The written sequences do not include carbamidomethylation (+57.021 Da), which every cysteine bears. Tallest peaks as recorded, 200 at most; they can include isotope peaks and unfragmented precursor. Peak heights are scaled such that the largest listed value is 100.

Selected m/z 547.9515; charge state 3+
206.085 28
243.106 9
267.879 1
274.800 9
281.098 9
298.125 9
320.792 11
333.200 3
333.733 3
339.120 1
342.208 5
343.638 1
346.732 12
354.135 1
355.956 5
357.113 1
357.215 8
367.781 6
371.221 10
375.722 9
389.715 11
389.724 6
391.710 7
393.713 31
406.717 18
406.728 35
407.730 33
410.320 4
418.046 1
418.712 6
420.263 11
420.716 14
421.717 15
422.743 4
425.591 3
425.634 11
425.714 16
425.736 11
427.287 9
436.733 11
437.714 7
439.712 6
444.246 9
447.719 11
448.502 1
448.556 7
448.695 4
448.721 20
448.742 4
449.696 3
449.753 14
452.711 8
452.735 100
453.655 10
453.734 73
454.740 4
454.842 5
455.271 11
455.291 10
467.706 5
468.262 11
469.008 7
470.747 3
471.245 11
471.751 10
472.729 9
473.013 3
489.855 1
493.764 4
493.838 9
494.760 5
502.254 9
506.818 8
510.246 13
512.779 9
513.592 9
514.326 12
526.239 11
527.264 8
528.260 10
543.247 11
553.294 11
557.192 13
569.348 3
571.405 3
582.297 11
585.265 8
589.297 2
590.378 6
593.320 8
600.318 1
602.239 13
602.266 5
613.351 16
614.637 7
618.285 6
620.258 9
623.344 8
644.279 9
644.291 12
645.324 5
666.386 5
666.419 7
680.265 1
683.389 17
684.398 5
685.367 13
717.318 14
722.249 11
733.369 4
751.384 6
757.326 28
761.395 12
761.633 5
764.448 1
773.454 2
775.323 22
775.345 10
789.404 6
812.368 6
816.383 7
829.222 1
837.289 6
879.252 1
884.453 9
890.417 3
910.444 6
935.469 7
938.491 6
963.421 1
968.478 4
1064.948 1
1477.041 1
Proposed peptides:
  IIEVIDAIMTTAQSH 0.85
Modifications: none
Formula: C71H120N18O24S
Monoisotopic mass: 1640.8444 Da
Error: -7.1 ppm
Explained intensity: 8%
Bonds covered: 5 of 14
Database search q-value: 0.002
Precursor neutral mass: 1640.833 Da
Termini: one end was not made by the enzyme
Peaks accounted for:
y2: 243.106
y3-NH3: 354.135
y5: 543.247
y6: 644.291
b6: 683.389
b6 isotope: 684.398
y7-H2O: 757.326
y7: 775.323

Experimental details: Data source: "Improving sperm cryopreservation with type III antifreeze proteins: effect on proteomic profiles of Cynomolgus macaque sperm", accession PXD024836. Sample conditions: organism: Macaca fascicularis; material: sperm. Protease for the digest: trypsin. Acquired on timsTOF Pro.